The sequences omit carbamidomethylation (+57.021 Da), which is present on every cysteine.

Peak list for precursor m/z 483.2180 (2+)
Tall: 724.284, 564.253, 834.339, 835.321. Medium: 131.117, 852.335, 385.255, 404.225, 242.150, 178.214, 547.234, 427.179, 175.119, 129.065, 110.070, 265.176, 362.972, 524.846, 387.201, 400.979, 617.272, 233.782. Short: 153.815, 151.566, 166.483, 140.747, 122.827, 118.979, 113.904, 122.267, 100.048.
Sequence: IQCCQTR, confident
Molecular formula: C36H64N14O13S2
Monoisotopic mass: 964.4219 Da
Mass error: -0.4 ppm
Order not shown by the fragments: Q5-T6
Interpreted peaks: 724.284 = y5 | 564.253 = y4 | 834.339 = y6-H2O | 835.321 = y6-NH3 | 852.335 = y6 | 404.225 = y3 | 242.150 = b2 | 547.234 = y4-NH3 | 175.119 = y1 | 387.201 = y3-NH3

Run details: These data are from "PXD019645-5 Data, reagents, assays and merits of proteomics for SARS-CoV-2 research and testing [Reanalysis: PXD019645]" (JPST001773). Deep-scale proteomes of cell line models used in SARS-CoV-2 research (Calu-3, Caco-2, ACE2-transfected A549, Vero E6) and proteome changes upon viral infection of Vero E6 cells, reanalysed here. The protease here was trypsin. Data acquired on Orbitrap Fusion Lumos.